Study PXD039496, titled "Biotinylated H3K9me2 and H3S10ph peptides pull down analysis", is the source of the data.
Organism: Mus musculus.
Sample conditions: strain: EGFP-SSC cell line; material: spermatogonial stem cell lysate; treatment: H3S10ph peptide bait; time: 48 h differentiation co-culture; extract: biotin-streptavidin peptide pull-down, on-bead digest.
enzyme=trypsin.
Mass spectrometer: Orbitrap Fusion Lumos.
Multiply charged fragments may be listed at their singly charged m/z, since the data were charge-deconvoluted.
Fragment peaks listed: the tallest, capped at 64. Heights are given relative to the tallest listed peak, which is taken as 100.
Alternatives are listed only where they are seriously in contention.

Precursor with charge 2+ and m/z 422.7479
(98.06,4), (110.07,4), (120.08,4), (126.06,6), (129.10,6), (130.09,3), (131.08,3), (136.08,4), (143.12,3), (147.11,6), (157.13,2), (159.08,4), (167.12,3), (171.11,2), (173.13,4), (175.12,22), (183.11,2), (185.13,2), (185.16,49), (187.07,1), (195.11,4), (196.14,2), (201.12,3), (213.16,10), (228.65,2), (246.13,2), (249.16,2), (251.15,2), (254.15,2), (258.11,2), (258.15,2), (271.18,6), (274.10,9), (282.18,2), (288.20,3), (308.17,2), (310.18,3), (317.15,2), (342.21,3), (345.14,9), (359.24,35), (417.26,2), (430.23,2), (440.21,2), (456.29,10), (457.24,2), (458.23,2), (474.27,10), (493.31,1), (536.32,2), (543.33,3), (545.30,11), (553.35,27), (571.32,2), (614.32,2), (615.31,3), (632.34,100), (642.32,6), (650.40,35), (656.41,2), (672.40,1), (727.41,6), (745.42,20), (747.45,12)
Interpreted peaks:
  632.34 y6
  185.16 a2
  359.24 y3
  175.12 y1
  745.42 y7
  545.30 y5
  213.16 b2
  474.27 y4
  345.14 internal-SADA
  274.10 internal-SAD
  271.18 y2-NH3
  727.41 y7-H2O
  173.13 internal-LS-CO
  159.08 internal-SA
  615.31 y6-NH3
  342.21 y3-NH3
  288.20 y2
  201.12 internal-LS
  131.08 internal-SA-CO
  614.32 y6-H2O
  457.24 y4-NH3
  185.13 internal-AL
  157.13 internal-AL-CO
  282.18 b3-H2O
  258.11 internal-ADA
  183.11 internal-LS-H2O
  187.07 internal-AD
Proposed sequence: VLSADALR, 99%
Modifications: none | Elemental formula: C36H65N11O12 | Theoretical neutral mass: 843.4814 Da | Matched intensity: 65% | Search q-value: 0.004 | Measured neutral mass: 843.481 Da